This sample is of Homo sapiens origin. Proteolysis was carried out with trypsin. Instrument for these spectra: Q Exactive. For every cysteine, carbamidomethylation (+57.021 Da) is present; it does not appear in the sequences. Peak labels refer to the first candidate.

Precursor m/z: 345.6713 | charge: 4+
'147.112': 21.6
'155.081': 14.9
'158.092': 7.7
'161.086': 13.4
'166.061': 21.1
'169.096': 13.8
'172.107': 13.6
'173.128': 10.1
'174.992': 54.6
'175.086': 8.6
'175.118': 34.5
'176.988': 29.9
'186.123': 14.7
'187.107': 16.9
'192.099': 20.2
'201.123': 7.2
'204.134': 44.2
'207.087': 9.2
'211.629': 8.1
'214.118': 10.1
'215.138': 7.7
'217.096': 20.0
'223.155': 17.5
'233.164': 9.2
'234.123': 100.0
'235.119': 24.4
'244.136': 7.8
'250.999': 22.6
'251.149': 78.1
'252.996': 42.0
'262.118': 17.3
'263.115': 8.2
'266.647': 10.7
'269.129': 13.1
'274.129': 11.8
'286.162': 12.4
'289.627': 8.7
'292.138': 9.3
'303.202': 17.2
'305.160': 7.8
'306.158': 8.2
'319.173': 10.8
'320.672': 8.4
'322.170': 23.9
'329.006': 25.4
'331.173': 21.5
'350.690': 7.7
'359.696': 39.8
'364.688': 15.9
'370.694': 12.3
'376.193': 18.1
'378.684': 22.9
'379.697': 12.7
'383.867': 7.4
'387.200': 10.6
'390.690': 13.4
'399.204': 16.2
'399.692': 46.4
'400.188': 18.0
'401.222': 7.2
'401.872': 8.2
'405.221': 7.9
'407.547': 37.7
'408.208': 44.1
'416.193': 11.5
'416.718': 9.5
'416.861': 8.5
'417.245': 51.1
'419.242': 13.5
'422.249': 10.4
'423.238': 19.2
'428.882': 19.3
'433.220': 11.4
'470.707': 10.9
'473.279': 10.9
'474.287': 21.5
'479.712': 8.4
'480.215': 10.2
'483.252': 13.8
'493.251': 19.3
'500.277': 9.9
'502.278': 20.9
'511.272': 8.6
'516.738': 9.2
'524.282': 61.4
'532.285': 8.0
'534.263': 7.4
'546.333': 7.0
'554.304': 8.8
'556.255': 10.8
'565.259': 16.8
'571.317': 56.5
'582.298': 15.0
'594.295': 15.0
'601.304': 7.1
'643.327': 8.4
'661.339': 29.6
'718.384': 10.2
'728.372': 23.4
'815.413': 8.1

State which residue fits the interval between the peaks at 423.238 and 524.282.
For a gap of 101.044, the match is threonine (T), with residue mass 101.048.

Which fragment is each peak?
175.118 y1 +R, 423.238 y3 +TF, 524.282 y4 +T, 661.339 y5 +H, 331.173 y5^2, 379.697 y6^2 +P, 815.413 y7 +G, 408.208 y7^2, 516.738 y9^2 +GC, 251.149 b2 +LH, 405.221 b4 +PG, 565.259 b5 +C, 158.092 y1-17, 305.160 y2-17, 643.327 y5-18, 322.170 y5-18^2, 370.694 y6-18^2, 399.204 y7-18^2, 399.692 y7-17^2, 479.712 y8-17^2, 556.255 y10-18^2, 274.129 b5-18^2, 223.155 a2, 292.138 int(HPG), 480.215 y8-17^2 isotope

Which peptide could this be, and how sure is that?
LHPGCGPHTTFR 99%

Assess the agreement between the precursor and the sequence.
The theoretical m/z is 345.6714, which gives an error of -0.2 ppm.

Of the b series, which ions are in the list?
b2, b4 and b5.

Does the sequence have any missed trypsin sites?
Zero missed sites.

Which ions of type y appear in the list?
y1, y3, y4, y5, y6, y7 and y9.